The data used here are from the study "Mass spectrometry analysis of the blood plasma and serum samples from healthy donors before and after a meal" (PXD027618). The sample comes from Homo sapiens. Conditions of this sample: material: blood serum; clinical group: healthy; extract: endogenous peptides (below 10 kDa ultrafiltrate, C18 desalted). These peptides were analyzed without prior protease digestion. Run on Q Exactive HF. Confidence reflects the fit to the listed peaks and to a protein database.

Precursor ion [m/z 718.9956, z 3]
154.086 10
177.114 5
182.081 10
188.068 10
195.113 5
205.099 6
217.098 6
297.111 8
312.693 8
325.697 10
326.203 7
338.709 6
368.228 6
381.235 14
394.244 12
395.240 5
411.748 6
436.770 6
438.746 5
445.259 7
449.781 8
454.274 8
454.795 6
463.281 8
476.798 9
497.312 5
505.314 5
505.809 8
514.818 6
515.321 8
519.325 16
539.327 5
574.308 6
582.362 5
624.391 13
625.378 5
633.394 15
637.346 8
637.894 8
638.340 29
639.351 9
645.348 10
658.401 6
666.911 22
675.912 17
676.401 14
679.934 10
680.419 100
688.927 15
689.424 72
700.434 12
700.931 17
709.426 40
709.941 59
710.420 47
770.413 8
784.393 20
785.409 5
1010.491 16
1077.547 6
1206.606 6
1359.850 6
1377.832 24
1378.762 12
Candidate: RGPVSGTEPEPVYSMEAADY, probability 0.90
PTMs: none
Monoisotopic mass: 2153.9575 Da
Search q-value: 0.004
Protein match: Src substrate cortactin (CTTN, Q14247)
Observed mass: 2153.965 Da
Ions assigned:
y1: 182.081
y2: 297.111
b7-18: 637.346
b8: 784.393
b10: 1010.491
b12: 1206.606